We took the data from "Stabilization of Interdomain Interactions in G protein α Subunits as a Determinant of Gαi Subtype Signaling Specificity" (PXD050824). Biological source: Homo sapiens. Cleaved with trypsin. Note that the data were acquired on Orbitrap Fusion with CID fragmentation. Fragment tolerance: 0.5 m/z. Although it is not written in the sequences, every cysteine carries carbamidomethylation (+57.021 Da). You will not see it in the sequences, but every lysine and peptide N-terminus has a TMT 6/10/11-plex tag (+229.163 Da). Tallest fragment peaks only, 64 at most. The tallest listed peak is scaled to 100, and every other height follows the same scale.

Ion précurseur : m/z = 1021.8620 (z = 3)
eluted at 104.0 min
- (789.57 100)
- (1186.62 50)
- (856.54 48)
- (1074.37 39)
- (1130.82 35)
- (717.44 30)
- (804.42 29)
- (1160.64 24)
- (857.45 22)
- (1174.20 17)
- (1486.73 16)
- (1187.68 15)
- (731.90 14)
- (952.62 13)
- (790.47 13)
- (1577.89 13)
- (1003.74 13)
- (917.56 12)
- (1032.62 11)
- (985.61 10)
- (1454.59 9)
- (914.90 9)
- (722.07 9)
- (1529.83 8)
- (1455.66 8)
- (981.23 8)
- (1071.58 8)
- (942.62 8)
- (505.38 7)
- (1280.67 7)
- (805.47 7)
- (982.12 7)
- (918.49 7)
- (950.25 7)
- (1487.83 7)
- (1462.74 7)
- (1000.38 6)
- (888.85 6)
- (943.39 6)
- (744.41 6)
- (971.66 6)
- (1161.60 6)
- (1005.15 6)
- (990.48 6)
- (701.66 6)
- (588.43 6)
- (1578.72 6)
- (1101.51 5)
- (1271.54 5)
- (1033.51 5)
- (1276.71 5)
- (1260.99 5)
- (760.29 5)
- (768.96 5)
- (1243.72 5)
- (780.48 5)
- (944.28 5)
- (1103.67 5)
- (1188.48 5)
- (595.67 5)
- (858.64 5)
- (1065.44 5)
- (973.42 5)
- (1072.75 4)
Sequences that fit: {"LKETCVSGEDPTQGADLSPDEK": "99%"}
Mods: only the fixed ones
Elemental formula: C121[13C]12H218N29[15N]3O47S
Monoisotopic mass: 3062.5686 Da
Intensity explained: 53%
Backbone bonds with an ion: 10 of 21
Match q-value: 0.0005
Peak identities: y2 = 505.38, y4 = 717.44, b9^2 = 731.90, b10^2 = 789.57, y5 = 804.42, y5 13C = 805.47, y6 = 917.56, y6 13C = 918.49, b13^2 = 952.62, b14^2 = 981.23, y7 = 1032.62, y7 13C = 1033.51, b16^2 = 1074.37, y8 = 1103.67, b17^2 = 1130.82, y9 = 1160.64, y9 13C = 1161.60, b18^2 = 1174.20, b7 = 1276.71, b9 = 1462.74, y12 = 1486.73, y12 13C = 1487.83, b10 = 1577.89, b10 13C = 1578.72